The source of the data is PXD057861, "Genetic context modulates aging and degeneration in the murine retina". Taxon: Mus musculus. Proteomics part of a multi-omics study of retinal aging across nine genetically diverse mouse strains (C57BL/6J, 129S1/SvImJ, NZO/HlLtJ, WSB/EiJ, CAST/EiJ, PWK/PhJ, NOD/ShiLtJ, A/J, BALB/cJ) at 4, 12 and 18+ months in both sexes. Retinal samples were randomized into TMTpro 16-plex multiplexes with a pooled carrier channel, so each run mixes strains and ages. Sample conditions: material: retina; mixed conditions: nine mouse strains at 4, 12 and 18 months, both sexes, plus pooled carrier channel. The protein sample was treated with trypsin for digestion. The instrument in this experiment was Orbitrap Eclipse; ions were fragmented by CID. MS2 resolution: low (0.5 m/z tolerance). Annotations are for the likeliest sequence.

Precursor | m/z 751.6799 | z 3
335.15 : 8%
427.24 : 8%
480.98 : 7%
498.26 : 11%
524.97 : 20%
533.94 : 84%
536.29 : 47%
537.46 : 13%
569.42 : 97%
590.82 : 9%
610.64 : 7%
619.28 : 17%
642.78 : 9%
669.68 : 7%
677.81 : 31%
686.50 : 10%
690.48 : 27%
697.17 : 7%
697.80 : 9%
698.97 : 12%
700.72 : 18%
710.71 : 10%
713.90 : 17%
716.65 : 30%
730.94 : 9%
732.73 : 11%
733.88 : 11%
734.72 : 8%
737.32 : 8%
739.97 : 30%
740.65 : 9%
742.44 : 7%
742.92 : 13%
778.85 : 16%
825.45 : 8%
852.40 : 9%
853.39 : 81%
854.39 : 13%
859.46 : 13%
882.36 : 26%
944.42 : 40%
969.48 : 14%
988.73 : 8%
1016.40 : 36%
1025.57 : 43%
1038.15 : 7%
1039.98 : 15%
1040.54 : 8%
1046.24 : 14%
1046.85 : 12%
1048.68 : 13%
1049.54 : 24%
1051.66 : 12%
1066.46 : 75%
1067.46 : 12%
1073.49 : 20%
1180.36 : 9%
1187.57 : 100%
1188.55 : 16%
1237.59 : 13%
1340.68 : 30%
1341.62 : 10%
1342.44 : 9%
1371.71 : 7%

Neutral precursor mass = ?
2252.018 Da [(m/z − 1.00728) × 3].

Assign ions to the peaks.
m/z 569.42: y4
m/z 697.17: y5
m/z 882.36: y7
m/z 969.48: y8
m/z 1066.46: y9
m/z 533.94: y9++
m/z 590.82: y10++
m/z 1237.59: y11
m/z 619.28: y11++
m/z 700.72: y12++
m/z 859.46: y15++
m/z 536.29: b2
m/z 690.48: b4
m/z 853.39: b5
m/z 1016.40: b6
m/z 1073.49: b7
m/z 1187.57: b8
m/z 642.78: b9++
m/z 1371.71: b10
m/z 686.50: b10++
m/z 778.85: b12++
m/z 1039.98: b16++
m/z 737.32: y6-NH3
m/z 825.45: a5
m/z 537.46: b2 iso1
m/z 854.39: b5 iso1
m/z 1067.46: y9 iso1
m/z 1188.55: b8 iso1

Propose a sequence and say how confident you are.
1. [TMTpro]-C[Carbamidomethyl]APGYYGNPSQGQPC[Carbamidomethyl]HR | 0.99